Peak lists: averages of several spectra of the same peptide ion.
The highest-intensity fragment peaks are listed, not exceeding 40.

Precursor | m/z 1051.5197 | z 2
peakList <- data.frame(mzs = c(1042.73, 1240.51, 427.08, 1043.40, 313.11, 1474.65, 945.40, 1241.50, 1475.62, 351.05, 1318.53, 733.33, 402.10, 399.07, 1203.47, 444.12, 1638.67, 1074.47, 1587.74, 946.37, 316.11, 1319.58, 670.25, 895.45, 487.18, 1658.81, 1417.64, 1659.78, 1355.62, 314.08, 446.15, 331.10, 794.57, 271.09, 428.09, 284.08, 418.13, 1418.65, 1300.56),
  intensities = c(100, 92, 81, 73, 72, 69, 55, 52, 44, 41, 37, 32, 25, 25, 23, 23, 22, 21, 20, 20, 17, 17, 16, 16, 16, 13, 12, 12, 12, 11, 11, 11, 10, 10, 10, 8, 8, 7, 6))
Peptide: QAIMAIGVDEEPDKDTLEK
Match probability: 99%
Mods: none; Chemical formula: C89H148N22O34S; Bonds covered: 10 of 18
Peak identities: 733.33 is y6, 945.40 is y8, 1074.47 is y9, 1203.47 is y10, 1318.53 is y11, 1417.64 is y12, 1474.65 is y13, 1587.74 is y14, 794.57 is y14++, 1658.81 is y15, 895.45 is y16++, 313.11 is b3, 444.12 is b4, 1300.56 is y11-H2O, 427.08 is b4-NH3, 487.18 is a5, 1042.73 is precursor-H2O++, 1043.40 is precursor-NH3++, 428.09 is b4-NH3 iso1, 946.37 is y8 iso1, 1319.58 is y11 iso1, 1418.65 is y12 iso1, 1475.62 is y13 iso1, 1659.78 is y15 iso1

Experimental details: The specimen is from Zea mays. These are HCD spectra. MS2 resolution: low (0.5 m/z tolerance).